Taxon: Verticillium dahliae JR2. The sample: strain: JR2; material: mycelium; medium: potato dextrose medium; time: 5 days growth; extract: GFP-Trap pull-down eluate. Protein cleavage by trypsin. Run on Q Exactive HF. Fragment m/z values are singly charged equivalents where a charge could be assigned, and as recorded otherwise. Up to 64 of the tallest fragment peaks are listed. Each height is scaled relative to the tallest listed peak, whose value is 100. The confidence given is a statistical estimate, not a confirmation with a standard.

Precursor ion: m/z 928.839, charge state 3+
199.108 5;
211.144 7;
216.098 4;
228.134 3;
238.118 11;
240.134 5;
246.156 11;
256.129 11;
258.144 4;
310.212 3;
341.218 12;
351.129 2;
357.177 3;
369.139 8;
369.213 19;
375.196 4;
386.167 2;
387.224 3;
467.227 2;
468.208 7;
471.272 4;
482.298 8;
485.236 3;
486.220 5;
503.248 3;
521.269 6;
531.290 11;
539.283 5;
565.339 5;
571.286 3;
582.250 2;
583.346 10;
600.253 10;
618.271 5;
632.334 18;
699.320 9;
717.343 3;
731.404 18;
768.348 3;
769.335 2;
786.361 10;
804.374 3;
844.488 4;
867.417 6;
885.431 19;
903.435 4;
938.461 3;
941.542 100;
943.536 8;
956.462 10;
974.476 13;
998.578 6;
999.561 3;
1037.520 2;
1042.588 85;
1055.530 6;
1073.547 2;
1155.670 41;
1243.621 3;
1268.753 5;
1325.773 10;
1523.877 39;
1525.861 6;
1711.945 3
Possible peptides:
  QSSTVDVSVAVSTPTGLITPIVTGVEAR, 99%
Monoisotopic mass: 2783.4917 Da
Matched intensity: 82%
Bond coverage: 20 of 27
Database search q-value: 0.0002
Measured neutral mass: 2783.495 Da
Annotation:
199.108: int TP
211.144: int PI
216.098: b2
238.118: int PTG-H2O
240.134: int SVA-H2O
246.156: y2
256.129: int PTG
258.144: int SVA
310.212: int PIV
357.177: int TPTG
369.213: int PTGL
375.196: y3
386.167: b4-H2O
471.272: y9^2
482.298: int PTGLI
485.236: b5-H2O
486.220: b5-NH3
503.248: b5
531.290: y5
583.346: int PTGLIT
618.271: b6
632.334: y6
717.343: b7
731.404: y7
786.361: b8-H2O
804.374: b8
844.488: y8
885.431: b9-H2O
903.435: b9
941.542: y9
956.462: b10-H2O
974.476: b10
1042.588: y10
1055.530: b11-H2O
1073.547: b11
1155.670: y11
1243.621: b13-H2O
1268.753: y12
1325.773: y13
1523.877: y15
1711.945: y17